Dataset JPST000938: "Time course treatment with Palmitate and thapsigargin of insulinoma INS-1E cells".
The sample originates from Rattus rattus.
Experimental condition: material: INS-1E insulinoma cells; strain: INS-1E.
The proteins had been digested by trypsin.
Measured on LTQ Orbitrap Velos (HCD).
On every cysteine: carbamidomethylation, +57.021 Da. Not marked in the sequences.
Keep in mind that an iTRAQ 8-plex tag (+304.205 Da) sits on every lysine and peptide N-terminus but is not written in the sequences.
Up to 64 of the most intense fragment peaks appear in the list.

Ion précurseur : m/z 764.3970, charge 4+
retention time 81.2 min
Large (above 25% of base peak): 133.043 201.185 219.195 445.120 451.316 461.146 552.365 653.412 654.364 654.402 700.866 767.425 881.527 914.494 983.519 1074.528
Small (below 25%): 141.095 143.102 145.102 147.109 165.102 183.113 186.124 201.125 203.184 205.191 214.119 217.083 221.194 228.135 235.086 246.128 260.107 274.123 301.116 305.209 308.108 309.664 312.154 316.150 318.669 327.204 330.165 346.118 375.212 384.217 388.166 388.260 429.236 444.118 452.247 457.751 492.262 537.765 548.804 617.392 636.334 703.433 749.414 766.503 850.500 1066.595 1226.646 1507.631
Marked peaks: 133.043 (imm. C(cam)) | 183.113 (internal LS-H2O) | 186.124 (internal NV-CO) | 201.125 (internal LS) | 214.119 (internal NV) | 217.083 (internal SE) | 228.135 (internal IN) | 246.128 (internal CI-CO) | 260.107 (internal VC) | 274.123 (internal CI) | 301.116 (internal GQD) | 305.209 (whole tag) | 308.108 (internal FC) | 312.154 (internal LSE-H2O) | 316.150 (internal SEV) | 327.204 (y3^2+) | 330.165 (internal LSE) | 346.118 (internal CGQ) | 388.166 (internal CIN) | 429.236 (internal VLSE) | 451.316 (y1) | 452.247 (b1) | 461.146 (internal CGQD) | 552.365 (y2) | 636.334 (b3-H2O) | 653.412 (y3) | 703.433 (b4-CH4SO) | 749.414 (b4-H2O) | 766.503 (y4) | 767.425 (b4) | 850.500 (b5-CH4SO) | 881.527 (y5) | 914.494 (b5) | 1066.595 (y7) | 1074.528 (b6) | 1226.646 (y8)
Leading candidate: M[Oxidation]TTLFCINVLSEVCGQDITTK, 99%
Calculated mass: 3053.5697 Da
Intensity explained: 65%
Cleavages seen: 11 of 20
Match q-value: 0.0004
From protein: Protein phosphatase 2 scaffold subunit A alpha (Ppp2r1a, A0ABK0M661)